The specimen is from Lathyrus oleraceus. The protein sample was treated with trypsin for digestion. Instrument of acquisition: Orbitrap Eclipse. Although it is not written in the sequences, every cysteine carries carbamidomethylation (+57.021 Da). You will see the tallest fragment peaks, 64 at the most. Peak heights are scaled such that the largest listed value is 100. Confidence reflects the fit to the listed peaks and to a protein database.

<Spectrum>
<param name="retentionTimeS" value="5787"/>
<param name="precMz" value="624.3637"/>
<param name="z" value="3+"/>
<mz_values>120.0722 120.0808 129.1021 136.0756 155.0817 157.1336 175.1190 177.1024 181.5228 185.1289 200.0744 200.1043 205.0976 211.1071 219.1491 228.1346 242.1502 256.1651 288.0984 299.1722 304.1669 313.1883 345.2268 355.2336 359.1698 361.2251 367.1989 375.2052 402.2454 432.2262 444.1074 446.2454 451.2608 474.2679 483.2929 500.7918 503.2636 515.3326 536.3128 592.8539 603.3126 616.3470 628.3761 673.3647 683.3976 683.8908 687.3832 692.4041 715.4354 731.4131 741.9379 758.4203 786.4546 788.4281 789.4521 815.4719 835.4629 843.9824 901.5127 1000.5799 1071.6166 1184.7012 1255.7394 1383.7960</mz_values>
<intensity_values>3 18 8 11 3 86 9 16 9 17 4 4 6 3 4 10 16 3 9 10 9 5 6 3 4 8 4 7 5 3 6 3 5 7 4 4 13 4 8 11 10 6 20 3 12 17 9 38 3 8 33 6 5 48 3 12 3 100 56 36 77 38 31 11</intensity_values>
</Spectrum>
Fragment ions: 175.1190 -> y1, 345.2268 -> y3, 474.2679 -> y4, 603.3126 -> y5, 731.4131 -> y6, 788.4281 -> y7, 901.5127 -> y8, 451.2608 -> y8^2, 1000.5799 -> y9, 500.7918 -> y9^2, 1071.6166 -> y10, 536.3128 -> y10^2, 1184.7012 -> y11, 592.8539 -> y11^2, 1255.7394 -> y12, 628.3761 -> y12^2, 1383.7960 -> y13, 692.4041 -> y13^2, 741.9379 -> y14^2, 815.4719 -> y15^2, 843.9824 -> y16^2, 185.1289 -> b2, 242.1502 -> b3, 616.3470 -> b6, 687.3832 -> b7, 683.3976 -> y13-H2O^2, 683.8908 -> y13-NH3^2, 835.4629 -> y16-NH3^2, 157.1336 -> a2, 177.1024 -> internal-GF-CO, 200.1043 -> internal-QA, 205.0976 -> internal-GF, 228.1346 -> internal-VQ, 256.1651 -> internal-AIA, 299.1722 -> internal-VQA, 304.1669 -> internal-GFV, 313.1883 -> internal-QAI, 355.2336 -> internal-AIAV, 375.2052 -> internal-FVQ, 432.2262 -> internal-GFVQ, 120.0808 -> imm(F)
Leading candidate: AIGFVQAIAVIGKEEGIR
Certainty: 99%
Backbone bonds with an ion: 15 of 17
Species: Pisum sativum
Order taken from the database: A1-I2, G16-I17